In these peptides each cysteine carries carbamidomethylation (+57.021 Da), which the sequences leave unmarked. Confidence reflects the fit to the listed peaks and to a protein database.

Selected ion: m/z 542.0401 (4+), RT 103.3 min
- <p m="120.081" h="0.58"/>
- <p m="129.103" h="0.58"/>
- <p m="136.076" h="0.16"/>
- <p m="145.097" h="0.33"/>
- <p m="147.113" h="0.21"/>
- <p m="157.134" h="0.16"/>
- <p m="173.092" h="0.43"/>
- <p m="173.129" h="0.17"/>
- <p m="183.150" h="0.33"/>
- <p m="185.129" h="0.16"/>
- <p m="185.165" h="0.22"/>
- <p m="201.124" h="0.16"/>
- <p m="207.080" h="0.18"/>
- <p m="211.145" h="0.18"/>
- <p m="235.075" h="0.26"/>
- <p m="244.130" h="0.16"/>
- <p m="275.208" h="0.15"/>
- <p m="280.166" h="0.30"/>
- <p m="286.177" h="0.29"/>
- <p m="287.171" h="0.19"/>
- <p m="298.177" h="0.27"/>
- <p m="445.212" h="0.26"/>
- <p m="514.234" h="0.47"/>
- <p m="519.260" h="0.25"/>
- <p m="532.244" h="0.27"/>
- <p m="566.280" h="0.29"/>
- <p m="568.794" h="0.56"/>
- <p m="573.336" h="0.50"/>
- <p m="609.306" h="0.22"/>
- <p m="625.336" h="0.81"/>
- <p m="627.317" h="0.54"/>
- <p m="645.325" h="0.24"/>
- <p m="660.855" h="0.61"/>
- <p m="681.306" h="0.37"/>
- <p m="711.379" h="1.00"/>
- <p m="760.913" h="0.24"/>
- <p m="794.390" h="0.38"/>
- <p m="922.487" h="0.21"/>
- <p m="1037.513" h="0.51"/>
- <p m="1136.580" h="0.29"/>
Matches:
1. M(+15.99)SPLSIVTALVDKIDMCKK 99%
Elemental formula: C93H165N23O29S3
Precursor mass error: +0.3 ppm
Explained intensity: 86%
Bond coverage: 15 of 18
Peak assignments: 129.103 [y1-H2O] | 145.097 [int(TA-CO)] | 147.113 [y1] | 157.134 [int(AL-CO)] | 173.092 [int(TA)] | 173.129 [int(LS-CO)] | 183.150 [int(PL-CO)] | 185.129 [int(AL)] | 201.124 [int(LS)] | 207.080 [a2] | 211.145 [int(PL)] | 235.075 [b2] | 244.130 [int(DK)] | 275.208 [y2] | 280.166 [int(SPL-H2O)] | 286.177 [int(TAL)] | 298.177 [int(SPL)] | 445.212 [b4] | 514.234 [b5-H2O] | 519.260 [y8^2] | 532.244 [b5] | 566.280 [y4] | 568.794 [y9^2] | 625.336 [y10^2] | 627.317 [b6-H2O] | 645.325 [b6] | 660.855 [y11^2] | 681.306 [y5] | 711.379 [y12^2] | 760.913 [y13^2] | 794.390 [y6] | 922.487 [y7] | 1037.513 [y8] | 1136.580 [y9]

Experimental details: The sample material stems from Homo sapiens. Protease used: trypsin. The fragments were produced by HCD.